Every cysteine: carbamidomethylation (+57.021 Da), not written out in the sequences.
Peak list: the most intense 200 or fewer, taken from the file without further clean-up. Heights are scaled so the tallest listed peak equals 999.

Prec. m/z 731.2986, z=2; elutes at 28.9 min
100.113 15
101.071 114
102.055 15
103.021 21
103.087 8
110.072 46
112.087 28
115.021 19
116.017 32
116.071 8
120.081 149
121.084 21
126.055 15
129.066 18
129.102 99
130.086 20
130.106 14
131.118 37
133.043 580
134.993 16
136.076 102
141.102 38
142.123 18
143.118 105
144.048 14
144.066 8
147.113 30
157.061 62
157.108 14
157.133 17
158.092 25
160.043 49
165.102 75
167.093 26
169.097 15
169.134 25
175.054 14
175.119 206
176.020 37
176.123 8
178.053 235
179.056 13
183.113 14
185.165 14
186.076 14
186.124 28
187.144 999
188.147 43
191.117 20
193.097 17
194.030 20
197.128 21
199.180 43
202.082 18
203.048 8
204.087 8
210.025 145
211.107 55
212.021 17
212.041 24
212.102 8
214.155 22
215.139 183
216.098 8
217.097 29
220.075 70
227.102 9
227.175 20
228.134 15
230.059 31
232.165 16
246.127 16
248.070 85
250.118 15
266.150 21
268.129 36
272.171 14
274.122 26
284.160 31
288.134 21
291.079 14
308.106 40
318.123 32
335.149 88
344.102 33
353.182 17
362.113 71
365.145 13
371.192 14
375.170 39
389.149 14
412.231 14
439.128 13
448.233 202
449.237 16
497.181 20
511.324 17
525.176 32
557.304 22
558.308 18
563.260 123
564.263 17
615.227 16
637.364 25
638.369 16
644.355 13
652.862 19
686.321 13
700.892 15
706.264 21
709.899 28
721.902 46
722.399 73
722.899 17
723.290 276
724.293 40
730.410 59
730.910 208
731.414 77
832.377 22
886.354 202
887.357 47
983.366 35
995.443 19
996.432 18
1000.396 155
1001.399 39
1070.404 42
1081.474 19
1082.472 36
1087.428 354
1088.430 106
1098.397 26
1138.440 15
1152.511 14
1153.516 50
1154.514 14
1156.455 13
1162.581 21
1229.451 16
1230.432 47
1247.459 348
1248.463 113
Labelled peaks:
y1: 175.12
y2: 335.15
y3: 448.23
y4: 563.26
y5: 723.29
y6: 886.35
y7: 1000.40
y8: 1087.43
y9: 1247.46
b2: 215.14
b3: 375.17
y1-H2O: 157.11
y1-NH3: 158.09
y2-NH3: 318.12
y5-NH3: 706.26
y7-NH3: 983.37
y8-NH3: 1070.40
y9-H2O: 1229.45
y9-NH3: 1230.43
y9-H2O^2: 615.23
b2-H2O: 197.13
a2: 187.14
internal-SN: 202.08
internal-CS-CO: 220.08
internal-CS-H2O: 230.06
internal-LC-CO: 246.13
internal-CS: 248.07
internal-LC: 274.12
internal-CSN-H2O: 344.10
internal-CSN: 362.11
internal-SNY: 365.15
internal-CDL: 389.15
internal-YCD: 439.13
internal-CSNY: 525.18
Imm-R-NH3: 112.09
Imm-C(cam): 133.04
Imm-Y: 136.08
y1 13C: 176.12
a2 13C: 188.15
y3 13C: 449.24
y4 13C: 564.26
y5 13C: 724.29
y6 13C: 887.36
y7 13C: 1001.40
y8 13C: 1088.43
y9 13C: 1248.46
Potential peptides:
* TLCSNYCDLCR, probability 0.99
Formula: C57H92N18O21S3
Matched intensity: 61%
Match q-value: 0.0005
Measured neutral mass: 1460.583 Da

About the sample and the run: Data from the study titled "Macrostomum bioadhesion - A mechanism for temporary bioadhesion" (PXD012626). The sample originates from Macrostomum lignano. Sample details: strain: DV1; material: adhesive footprints. The proteins had been digested by trypsin. Spectra were recorded on Q Exactive using HCD fragmentation.